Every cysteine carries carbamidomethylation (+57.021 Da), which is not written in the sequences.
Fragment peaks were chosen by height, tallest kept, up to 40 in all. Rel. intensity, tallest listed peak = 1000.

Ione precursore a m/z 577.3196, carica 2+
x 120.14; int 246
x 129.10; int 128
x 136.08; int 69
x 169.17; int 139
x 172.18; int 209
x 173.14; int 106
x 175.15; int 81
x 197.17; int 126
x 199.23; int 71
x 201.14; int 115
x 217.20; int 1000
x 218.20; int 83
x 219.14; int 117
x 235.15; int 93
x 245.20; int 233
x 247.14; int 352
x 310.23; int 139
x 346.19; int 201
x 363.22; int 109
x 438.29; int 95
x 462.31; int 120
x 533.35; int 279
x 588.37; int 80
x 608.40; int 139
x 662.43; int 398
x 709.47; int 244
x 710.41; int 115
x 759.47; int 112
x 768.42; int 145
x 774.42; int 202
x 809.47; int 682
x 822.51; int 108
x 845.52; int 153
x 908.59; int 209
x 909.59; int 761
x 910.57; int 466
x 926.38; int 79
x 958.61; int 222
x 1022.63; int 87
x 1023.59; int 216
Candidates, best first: {"MISLTGIQYK": "99%"}
Modified residues: none; Elemental formula: C52H88N12O15S; Monoisotopic mass: 1152.6213 Da; Explained intensity: 45%; Bonds covered: 7 of 9; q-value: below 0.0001; Protein's organism: Nitrosopumilus maritimus; Observed mass: 1152.625 Da
Peak annotations: 129.10 [y1-H2O]; 136.08 [immonium Y]; 217.20 [a2]; 245.20 [b2]; 310.23 [y2]; 438.29 [y3]; 533.35 [y4-H2O]; 608.40 [y5]; 709.47 [y6]; 710.41 [y6 iso1]; 822.51 [y7]; 909.59 [y8]; 910.57 [y8 iso1]; 1022.63 [y9]

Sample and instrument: The biological source of the sample is Nitrosopumilus maritimus SCM1. Sample conditions: strain: SCM1; material: whole cells; medium: trace metal clean medium with 1 mM ammonia. Digestion of the proteins employed trypsin. Instrument for these spectra: Orbitrap Fusion. The fragment scans are low resolution (about ±0.5 m/z).